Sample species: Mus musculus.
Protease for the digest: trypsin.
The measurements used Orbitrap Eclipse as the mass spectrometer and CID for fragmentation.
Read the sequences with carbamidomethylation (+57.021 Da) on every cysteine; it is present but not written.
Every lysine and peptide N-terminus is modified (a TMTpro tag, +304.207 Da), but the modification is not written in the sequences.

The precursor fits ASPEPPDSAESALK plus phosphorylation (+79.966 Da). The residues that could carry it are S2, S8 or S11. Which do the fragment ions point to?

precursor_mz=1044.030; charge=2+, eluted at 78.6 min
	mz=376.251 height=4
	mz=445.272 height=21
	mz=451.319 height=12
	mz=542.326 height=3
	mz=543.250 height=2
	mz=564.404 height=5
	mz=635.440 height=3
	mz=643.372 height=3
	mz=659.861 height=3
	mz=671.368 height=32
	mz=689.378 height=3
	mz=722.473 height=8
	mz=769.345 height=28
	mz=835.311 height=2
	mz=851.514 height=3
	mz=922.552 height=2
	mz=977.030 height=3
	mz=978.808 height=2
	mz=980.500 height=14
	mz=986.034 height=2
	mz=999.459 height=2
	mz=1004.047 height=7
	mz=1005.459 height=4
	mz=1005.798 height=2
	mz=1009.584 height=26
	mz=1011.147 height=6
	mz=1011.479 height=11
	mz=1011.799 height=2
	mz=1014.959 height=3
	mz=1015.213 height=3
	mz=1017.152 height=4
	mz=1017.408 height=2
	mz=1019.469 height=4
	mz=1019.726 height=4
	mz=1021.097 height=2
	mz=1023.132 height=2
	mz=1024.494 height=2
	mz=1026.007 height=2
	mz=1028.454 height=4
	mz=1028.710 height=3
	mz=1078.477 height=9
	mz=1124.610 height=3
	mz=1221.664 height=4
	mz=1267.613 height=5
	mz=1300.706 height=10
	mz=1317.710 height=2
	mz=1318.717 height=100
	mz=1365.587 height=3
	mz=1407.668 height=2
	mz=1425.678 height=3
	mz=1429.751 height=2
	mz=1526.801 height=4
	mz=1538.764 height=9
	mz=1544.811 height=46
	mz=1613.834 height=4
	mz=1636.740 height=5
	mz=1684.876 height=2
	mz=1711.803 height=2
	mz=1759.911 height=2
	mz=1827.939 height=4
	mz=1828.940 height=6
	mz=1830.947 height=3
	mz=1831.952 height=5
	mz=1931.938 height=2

The answer is S2, corresponding to AS[+79.9663]PEPPDSAESALK. b4 at 769.345, y10 at 1318.717 and y12 at 1544.811: consistent with S2, not with S8. With the modification on S2 there is a fit to b4 at 769.345, y10 at 1318.717 and y12 at 1544.811; with it on S11 there is not.

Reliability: 99%
Fragment annotation: 1318.717 (y10), 1544.811 (y12), 671.368 (b4-H3PO4), 769.345 (b4), 1009.584 (y7), 445.272 (b2-H3PO4), 980.500 (b7-H3PO4), 451.319 (y1), 1300.706 (y10-H2O), 1538.764 (b13-H3PO4), 1078.477 (b7), 722.473 (y4), 1636.740 (b13), 1267.613 (b10-H3PO4), 564.404 (y2), 1526.801 (y12-H2O), 376.251 (b1), 1613.834 (y13-H3PO4), 1221.664 (y9), 1365.587 (b10), 659.861 (y10^2+), 1425.678 (b12-H3PO4), 851.514 (y5), 542.326 (b3-H3PO4), 635.440 (y3), 1124.610 (y8), 922.552 (y6), 1711.803 (y13), 1429.751 (y11-H2O), 543.250 (b2)